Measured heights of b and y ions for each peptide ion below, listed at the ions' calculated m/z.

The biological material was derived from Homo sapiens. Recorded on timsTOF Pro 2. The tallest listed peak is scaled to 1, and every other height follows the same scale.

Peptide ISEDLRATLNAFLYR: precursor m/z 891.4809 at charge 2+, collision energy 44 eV
445.19:0.440 <b_4>;
558.28:0.485 <b_5>;
669.37:1.000 <y_5>;
714.38:0.291 <b_6>;
783.41:0.269 <y_6>;
896.50:0.067 <y_7>;
997.55:0.589 <y_8>;
1068.58:0.739 <y_9>;
1444.78:0.172 <b_13>

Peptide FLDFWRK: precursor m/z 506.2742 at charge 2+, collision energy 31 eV
376.19:0.333 <b_3>;
489.29:0.710 <y_3>;
636.36:0.640 <y_4>;
751.39:1.000 <y_5>;
864.47:0.807 <y_6>;
865.44:0.324 <b_6>

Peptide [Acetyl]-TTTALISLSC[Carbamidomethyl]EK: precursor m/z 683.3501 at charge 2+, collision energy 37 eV
417.20:0.677 <b_4>;
523.22:0.887 <y_4>;
530.28:0.855 <b_5>;
636.30:0.726 <y_5>;
836.42:1.000 <y_7>;
843.48:0.823 <b_8>;
949.50:0.161 <y_8>

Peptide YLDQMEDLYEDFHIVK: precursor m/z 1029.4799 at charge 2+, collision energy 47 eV
359.27:0.301 <y_3>;
392.18:0.583 <b_3>;
496.32:0.175 <y_4>;
520.24:0.524 <b_4>;
643.39:0.417 <y_5>;
651.28:0.787 <b_5>;
758.42:0.311 <y_6>;
780.32:0.573 <b_6>;
887.46:0.680 <y_7>;
895.35:0.534 <b_7>;
1008.43:1.000 <b_8>;
1050.53:0.184 <y_8>;
1163.61:0.456 <y_9>;
1278.64:0.408 <y_10>;
1407.68:0.631 <y_11>;
1666.78:0.350 <y_13>

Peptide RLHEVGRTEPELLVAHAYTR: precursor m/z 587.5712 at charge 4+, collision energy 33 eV
324.17:0.259 <y_5²⁺>;
359.69:0.278 <y_6²⁺>;
407.25:0.310 <b_3>;
409.22:0.204 <y_7²⁺>;
439.23:0.217 <y_3>;
465.76:0.230 <y_8²⁺>;
510.27:0.741 <y_4>;
536.29:0.192 <b_4>;
539.79:0.335 <b_9²⁺>;
586.82:0.450 <y_10²⁺>;
588.32:0.393 <b_10²⁺>;
647.33:0.166 <y_5>;
652.84:0.719 <b_11²⁺>;
709.38:0.351 <b_12²⁺>;
718.36:0.812 <y_6>;
765.92:1.000 <b_13²⁺>;
815.46:0.425 <b_14²⁺>;
817.43:0.131 <y_7>;
850.98:0.233 <b_15²⁺>;
856.96:0.323 <y_15²⁺>;
930.52:0.288 <y_8>;
1043.60:0.386 <y_9>;
1172.64:0.246 <y_10>;
1269.69:0.144 <y_11>;
1304.67:0.086 <b_11>

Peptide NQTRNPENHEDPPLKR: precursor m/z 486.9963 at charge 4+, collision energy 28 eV
303.21:0.887 <y_2>;
513.35:0.244 <y_4>;
553.29:1.000 <y_9²⁺>;
610.40:0.574 <y_5>;
614.30:0.417 <b_5>;
668.29:0.792 <b_11²⁺>;
725.43:0.383 <y_6>;
840.40:0.661 <b_7>;
954.44:0.513 <b_8>

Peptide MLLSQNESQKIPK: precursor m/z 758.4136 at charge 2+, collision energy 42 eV
244.17:1.000 <y_2>;
245.13:0.341 <b_2>;
358.22:0.609 <b_3>;
445.25:0.333 <b_4>;
485.34:0.420 <y_4>;
613.40:0.493 <y_5>;
687.35:0.551 <b_6>;
700.44:0.594 <y_6>;
816.39:0.413 <b_7>;
829.48:0.065 <y_7>;
943.52:0.290 <y_8>;
1071.58:0.341 <y_9>;
1158.61:0.761 <y_10>;
1159.58:0.457 <b_10>;
1271.70:0.275 <y_11>;
1272.66:0.681 <b_11>

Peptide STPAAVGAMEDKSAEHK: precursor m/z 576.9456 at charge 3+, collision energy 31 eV
284.17:0.532 <y_2>;
428.21:0.458 <b_5>;
484.25:0.048 <y_4>;
527.28:0.771 <b_6>;
571.28:0.654 <y_5>;
573.27:0.665 <y_10²⁺>;
651.31:0.314 <y_12²⁺>;
686.83:0.755 <y_13²⁺>;
699.38:0.287 <y_6>;
722.35:0.601 <y_14²⁺>;
723.33:1.000 <b_15²⁺>;
770.87:0.585 <y_15²⁺>;
814.41:0.335 <y_7>;
821.40:0.612 <y_16²⁺>;
943.45:0.059 <y_8>;
1074.49:0.250 <y_9>;
1145.53:0.319 <y_10>;
1202.55:0.053 <y_11>;
1301.62:0.170 <y_12>;
1372.65:0.218 <y_13>;
1443.69:0.048 <y_14>

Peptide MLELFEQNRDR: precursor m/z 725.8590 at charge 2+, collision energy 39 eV
245.13:0.472 <b_2>;
374.17:1.000 <b_3>;
446.25:0.620 <y_3>;
487.26:0.528 <b_4>;
964.46:0.338 <y_7>;
1276.60:0.345 <b_10>

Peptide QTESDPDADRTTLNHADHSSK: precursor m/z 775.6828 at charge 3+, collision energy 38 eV
321.18:0.789 <y_3>;
458.24:0.511 <y_4>;
561.22:0.733 <b_5>;
573.26:1.000 <y_5>;
644.30:0.100 <y_6>;
773.29:0.567 <b_7>;
882.92:0.933 <y_16²⁺>;
983.95:0.722 <y_18²⁺>;
1048.47:0.611 <y_19²⁺>;
1089.97:0.622 <b_20²⁺>

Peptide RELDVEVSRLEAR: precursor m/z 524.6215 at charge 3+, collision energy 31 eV
246.16:0.541 <y_2>;
286.15:0.474 <b_2>;
375.20:0.155 <y_3>;
415.75:0.645 <y_7²⁺>;
488.28:0.855 <y_4>;
514.26:0.485 <b_4>;
529.80:1.000 <y_9²⁺>;
542.79:0.825 <b_9²⁺>;
613.33:0.052 <b_5>;
643.86:0.371 <y_11²⁺>;
644.38:0.232 <y_5>;
663.85:0.428 <b_11²⁺>;
699.37:0.448 <b_12²⁺>;
708.38:0.665 <y_12²⁺>;
742.37:0.253 <b_6>;
841.44:0.263 <b_7>;
1058.60:0.113 <y_9>;
1197.66:0.247 <b_10>

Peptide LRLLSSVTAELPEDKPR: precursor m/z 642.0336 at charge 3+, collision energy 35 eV
371.20:0.748 <y_6²⁺>;
400.27:0.883 <y_3>;
496.36:0.320 <b_4>;
515.29:0.952 <y_4>;
578.30:0.835 <y_10²⁺>;
583.39:0.447 <b_5>;
644.34:0.845 <y_5>;
670.42:0.417 <b_6>;
671.35:0.456 <y_12²⁺>;
741.39:1.000 <y_6>;
769.49:0.583 <b_7>;
854.47:0.272 <y_7>;
870.54:0.553 <b_8>;
941.58:0.543 <b_9>;
983.52:0.427 <y_8>;
1054.55:0.641 <y_9>;
1070.62:0.252 <b_10>;
1183.70:0.573 <b_11>

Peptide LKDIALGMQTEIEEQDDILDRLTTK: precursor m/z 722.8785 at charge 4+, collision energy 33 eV
349.21:0.372 <y_3>;
470.30:0.144 <b_4>;
485.77:0.362 <b_9²⁺>;
536.30:0.681 <b_10²⁺>;
537.81:0.542 <y_9²⁺>;
541.33:0.479 <b_5>;
595.32:0.803 <y_10²⁺>;
600.82:0.526 <b_11²⁺>;
618.39:0.415 <y_5>;
654.42:0.255 <b_6>;
659.35:0.356 <y_11²⁺>;
711.44:0.186 <b_7>;
723.88:0.606 <y_12²⁺>;
733.42:0.351 <y_6>;
786.40:0.489 <b_14²⁺>;
788.40:1.000 <y_13²⁺>;
842.48:0.229 <b_8>;
844.94:0.792 <y_14²⁺>;
846.50:0.335 <y_7>;
909.46:0.526 <y_15²⁺>;
959.98:0.484 <y_16²⁺>;
970.54:0.436 <b_9>;
1024.01:0.505 <y_17²⁺>;
1071.59:0.277 <b_10>;
1074.62:0.112 <y_9>;
1118.04:0.638 <y_19²⁺>;
1174.59:0.319 <y_20²⁺>;
1200.63:0.202 <b_11>;
1313.71:0.048 <b_12>;
1317.70:0.255 <y_11>;
1442.76:0.207 <b_13>